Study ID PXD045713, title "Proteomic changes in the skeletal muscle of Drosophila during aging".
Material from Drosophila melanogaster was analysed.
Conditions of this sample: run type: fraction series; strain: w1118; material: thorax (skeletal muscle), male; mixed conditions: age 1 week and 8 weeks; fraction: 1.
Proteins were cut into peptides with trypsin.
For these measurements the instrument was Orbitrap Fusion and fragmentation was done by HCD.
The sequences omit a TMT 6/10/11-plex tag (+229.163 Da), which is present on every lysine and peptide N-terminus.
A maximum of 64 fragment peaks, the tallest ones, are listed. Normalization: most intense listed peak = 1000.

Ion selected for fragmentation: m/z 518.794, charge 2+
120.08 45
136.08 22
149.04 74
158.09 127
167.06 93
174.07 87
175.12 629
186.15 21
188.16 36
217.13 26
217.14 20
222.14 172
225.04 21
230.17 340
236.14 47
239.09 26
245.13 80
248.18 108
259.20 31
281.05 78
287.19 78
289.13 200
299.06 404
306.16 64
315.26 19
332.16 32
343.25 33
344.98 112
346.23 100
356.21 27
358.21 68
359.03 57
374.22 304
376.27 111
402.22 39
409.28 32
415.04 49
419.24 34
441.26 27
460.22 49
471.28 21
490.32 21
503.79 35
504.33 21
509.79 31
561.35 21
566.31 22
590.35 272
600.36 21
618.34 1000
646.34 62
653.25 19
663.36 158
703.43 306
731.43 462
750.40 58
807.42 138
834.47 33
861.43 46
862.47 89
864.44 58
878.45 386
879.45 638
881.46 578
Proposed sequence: GSPFIMR - 0.99
Modifications: only the fixed ones | Chemical formula: C44[13C]4H78N11[15N]O11S | Monoisotopic mass: 1035.5738 Da | Bonds covered: 6 of 6 | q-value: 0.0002 | From protein: Jitterbug, isoform N (jbug, A0A0B4KFF9) | Position in protein: 640-646 | Organism: Drosophila melanogaster | Neutral mass: 1035.573 Da | Residues the ladder does not order: none
Matched peaks:
120.08 45 imm F
136.08 22 unassigned
149.04 74 unassigned
158.09 127 y1-NH3
167.06 93 unassigned
174.07 87 unassigned
175.12 629 y1
186.15 21 unassigned
188.16 36 unassigned
217.13 26 int PF-CO
217.14 20 unassigned
222.14 172 unassigned
225.04 21 unassigned
230.17 340 tag ion
236.14 47 unassigned
239.09 26 unassigned
245.13 80 int PF
248.18 108 unassigned
259.20 31 a1
281.05 78 unassigned
287.19 78 b1
289.13 200 y2-NH3
299.06 404 unassigned
306.16 64 y2
315.26 19 unassigned
332.16 32 int SPF
343.25 33 unassigned
344.98 112 unassigned
346.23 100 a2
356.21 27 b2-H2O
358.21 68 int PFI
359.03 57 unassigned
374.22 304 b2
376.27 111 unassigned
402.22 39 y3-NH3
409.28 32 unassigned
415.04 49 unassigned
419.24 34 y3
441.26 27 unassigned
460.22 49 unassigned
471.28 21 b3
490.32 21 unassigned
503.79 35 unassigned
504.33 21 unassigned
509.79 31 prec-H2O(2+)
561.35 21 unassigned
566.31 22 y4
590.35 272 a4
600.36 21 unassigned
618.34 1000 b4
646.34 62 y5-NH3
653.25 19 unassigned
663.36 158 y5
703.43 306 a5
731.43 462 b5
750.40 58 y6
807.42 138 unassigned
834.47 33 a6
861.43 46 unassigned
862.47 89 b6
864.44 58 unassigned
878.45 386 unassigned
879.45 638 unassigned
881.46 578 unassigned